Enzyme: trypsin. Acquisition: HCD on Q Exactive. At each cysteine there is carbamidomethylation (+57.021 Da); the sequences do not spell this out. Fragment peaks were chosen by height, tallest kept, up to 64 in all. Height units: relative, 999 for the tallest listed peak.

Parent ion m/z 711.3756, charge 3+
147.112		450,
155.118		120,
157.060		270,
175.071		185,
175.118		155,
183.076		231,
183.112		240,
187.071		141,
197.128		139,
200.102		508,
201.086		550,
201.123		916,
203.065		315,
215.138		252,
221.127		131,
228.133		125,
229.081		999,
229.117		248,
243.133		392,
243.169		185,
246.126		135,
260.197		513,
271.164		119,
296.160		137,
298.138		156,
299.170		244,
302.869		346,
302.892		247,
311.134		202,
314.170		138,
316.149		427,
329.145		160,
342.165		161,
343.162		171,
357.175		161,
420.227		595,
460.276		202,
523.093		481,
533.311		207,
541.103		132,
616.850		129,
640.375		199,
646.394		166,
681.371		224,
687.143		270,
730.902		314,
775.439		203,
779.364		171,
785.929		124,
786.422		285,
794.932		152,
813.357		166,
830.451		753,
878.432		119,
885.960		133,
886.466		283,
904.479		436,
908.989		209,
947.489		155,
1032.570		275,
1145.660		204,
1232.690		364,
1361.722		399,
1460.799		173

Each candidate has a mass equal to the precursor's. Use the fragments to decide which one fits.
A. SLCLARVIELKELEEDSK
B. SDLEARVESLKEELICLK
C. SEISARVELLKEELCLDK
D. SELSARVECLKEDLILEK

Option B.

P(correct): 90%
Identified fragments: 147.112: y1 | 260.197: y2 | 420.227: y3 | 533.311: y4 | 646.394: y5 | 775.439: y6 | 904.479: y7 | 1032.570: y8 | 1145.660: y9 | 1232.690: y10 | 616.850: y10++ | 1361.722: y11 | 681.371: y11++ | 1460.799: y12 | 730.902: y12++ | 908.989: y15++ | 203.065: b2 | 316.149: b3 | 243.169: y2-NH3 | 886.466: y7-H2O | 298.138: b3-H2O | 175.071: a2 | 296.160: int(LEA-H2O) | 314.170: int(LEA)